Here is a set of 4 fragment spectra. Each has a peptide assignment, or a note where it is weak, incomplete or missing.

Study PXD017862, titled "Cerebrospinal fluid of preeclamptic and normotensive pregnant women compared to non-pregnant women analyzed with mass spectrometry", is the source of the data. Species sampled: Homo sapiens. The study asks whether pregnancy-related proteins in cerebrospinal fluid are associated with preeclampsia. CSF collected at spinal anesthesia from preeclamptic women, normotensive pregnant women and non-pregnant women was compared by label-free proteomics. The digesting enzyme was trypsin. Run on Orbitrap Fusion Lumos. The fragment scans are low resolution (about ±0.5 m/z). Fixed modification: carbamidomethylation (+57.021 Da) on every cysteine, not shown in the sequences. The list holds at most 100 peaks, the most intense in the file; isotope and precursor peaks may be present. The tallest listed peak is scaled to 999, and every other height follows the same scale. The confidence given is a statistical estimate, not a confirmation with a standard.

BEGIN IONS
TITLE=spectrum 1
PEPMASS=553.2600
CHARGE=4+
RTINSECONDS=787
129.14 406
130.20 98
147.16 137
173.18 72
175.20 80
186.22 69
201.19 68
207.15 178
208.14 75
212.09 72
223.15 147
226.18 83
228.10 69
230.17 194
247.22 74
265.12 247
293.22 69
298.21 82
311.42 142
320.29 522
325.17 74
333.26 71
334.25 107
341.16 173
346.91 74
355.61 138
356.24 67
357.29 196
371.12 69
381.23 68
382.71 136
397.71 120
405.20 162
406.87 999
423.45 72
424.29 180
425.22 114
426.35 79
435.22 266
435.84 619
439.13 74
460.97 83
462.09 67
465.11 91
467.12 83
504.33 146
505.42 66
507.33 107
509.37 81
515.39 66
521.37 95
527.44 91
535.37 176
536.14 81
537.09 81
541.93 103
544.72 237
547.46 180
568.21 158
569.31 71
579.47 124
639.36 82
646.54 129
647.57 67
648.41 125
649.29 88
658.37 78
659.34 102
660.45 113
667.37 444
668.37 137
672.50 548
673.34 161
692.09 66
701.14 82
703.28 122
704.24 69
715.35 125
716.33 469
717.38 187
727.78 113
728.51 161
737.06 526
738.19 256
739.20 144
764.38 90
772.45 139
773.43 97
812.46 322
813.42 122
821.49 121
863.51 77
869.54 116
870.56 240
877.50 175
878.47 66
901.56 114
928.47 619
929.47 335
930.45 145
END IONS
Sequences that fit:
1. KEPQGVVYEDVPDDTEDFK (prob. 0.45)
Peak assignments: y1-H2O 129.14, y1 147.16, a2 230.17, b6²⁺ or y5²⁺ 320.29, y5 or b6 639.36, y12²⁺ 737.06, y7 869.54, b8 or b16²⁺ 901.56, y16²⁺ 928.47

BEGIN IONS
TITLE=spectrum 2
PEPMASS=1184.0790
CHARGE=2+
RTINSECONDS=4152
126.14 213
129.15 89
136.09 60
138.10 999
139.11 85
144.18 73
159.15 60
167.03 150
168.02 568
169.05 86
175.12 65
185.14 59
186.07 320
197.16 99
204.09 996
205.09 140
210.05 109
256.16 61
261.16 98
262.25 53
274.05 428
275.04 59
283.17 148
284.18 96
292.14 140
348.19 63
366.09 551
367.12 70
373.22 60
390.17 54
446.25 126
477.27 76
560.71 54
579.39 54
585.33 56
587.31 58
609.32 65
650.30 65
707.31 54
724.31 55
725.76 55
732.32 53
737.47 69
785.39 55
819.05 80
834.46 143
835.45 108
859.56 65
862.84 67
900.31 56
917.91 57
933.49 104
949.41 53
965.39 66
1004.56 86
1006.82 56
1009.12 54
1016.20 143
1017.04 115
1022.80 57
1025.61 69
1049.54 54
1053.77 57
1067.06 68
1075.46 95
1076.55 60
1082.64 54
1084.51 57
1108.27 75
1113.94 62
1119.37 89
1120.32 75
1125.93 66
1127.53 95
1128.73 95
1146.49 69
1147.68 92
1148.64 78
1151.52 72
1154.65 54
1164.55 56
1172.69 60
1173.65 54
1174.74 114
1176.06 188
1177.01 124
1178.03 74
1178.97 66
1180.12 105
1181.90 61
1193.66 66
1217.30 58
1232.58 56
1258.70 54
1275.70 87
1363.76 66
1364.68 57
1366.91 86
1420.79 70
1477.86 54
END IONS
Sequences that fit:
1. SFLEVNEEGSEAAAVSGMIAISR (prob. 0.90)
Mods: none
Monoisotopic mass: 2366.1424 Da
Mass error: +0.4 ppm
Cleavages seen: 10 of 22
Peak assignments: y1 175.12, b3 348.19, y4 446.25, b4 477.27, y8 834.46, y9 933.49, y10 1004.56, y21²⁺ 1067.06, b10-NH3 or y11 1075.46, y12-H2O 1128.73, y12 1146.49, p-NH3²⁺ 1176.06, y13-NH3 1258.70, y13 1275.70, b13 1363.76, b13 iso1 1364.68

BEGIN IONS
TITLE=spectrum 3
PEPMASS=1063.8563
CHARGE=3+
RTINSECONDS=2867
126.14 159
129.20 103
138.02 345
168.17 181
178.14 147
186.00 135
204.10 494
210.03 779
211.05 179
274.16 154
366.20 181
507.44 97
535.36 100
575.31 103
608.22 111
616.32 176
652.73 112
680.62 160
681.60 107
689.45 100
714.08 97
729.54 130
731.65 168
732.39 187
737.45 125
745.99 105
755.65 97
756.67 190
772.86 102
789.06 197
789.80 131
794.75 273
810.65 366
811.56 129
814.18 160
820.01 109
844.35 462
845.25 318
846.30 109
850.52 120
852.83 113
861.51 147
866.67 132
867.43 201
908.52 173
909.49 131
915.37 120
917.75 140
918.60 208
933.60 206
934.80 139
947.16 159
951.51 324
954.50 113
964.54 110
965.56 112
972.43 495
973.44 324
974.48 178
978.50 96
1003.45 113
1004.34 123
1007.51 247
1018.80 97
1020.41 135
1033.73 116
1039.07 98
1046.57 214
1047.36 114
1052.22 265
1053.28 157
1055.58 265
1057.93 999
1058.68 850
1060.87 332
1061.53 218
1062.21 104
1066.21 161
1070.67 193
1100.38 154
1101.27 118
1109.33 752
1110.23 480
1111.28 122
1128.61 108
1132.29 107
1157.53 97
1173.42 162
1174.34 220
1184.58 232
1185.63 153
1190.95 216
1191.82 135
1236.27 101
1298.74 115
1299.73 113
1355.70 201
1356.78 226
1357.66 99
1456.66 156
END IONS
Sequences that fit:
1. RPSCDIDKPPPNIELTGNGYNELTGQFR picked at isotope +1 (prob. 0.90)
Mods: only the fixed ones
Monoisotopic mass: 3187.5357 Da
Cleavages seen: 15 of 27
Peak assignments: a1 129.20, y4 507.44, b9²⁺ 535.36, y5 608.22, b5 616.32, b12²⁺ 689.45, b13²⁺ 745.99, b14²⁺ 810.65, b7 844.35, b7 iso1 845.25, y7 850.52, b16²⁺ 917.75, b8-H2O or y17-H2O²⁺ 954.50, y8 964.54, b8 972.43, b8 iso1 973.44, p-H2O³⁺ 1057.93, y19²⁺ 1060.87, y20²⁺ 1109.33, y21²⁺ 1173.42, y10 1184.58, y10 iso1 1185.63, y11 1298.74, y11 iso1 1299.73, y12 1355.70, y13 1456.66

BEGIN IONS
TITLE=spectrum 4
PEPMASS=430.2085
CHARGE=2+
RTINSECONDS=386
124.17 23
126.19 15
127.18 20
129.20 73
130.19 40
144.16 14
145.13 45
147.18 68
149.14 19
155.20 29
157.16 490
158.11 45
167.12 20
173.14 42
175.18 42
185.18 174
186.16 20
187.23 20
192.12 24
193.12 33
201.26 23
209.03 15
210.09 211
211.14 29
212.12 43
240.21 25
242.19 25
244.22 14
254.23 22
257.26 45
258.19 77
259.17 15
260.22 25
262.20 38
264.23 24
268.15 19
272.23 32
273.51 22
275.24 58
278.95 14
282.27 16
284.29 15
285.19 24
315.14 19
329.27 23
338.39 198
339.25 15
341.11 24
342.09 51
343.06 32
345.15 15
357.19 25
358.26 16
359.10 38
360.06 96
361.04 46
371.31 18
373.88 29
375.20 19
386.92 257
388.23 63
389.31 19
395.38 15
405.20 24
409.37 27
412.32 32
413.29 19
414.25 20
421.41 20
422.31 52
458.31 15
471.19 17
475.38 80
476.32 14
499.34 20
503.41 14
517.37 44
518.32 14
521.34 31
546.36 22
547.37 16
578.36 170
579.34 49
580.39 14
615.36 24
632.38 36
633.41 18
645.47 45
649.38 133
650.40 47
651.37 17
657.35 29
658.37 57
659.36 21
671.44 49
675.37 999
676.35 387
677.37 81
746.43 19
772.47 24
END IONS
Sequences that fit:
1. SPPGVCSR (prob. 0.98)
Mods: only the fixed ones
Monoisotopic mass: 858.4018 Da
Mass error: +0.8 ppm
Cleavages seen: 7 of 7
Peak assignments: a2 157.16, b2-H2O 167.12, y1 175.18, b2 185.18, a3 254.23, y2 262.20, b3-H2O 264.23, y6²⁺ 338.39, y7²⁺ 386.92, y3 422.31, y4 521.34, y5 578.36, y5 iso1 579.34, y6 675.37, y6 iso1 676.35, y7 772.47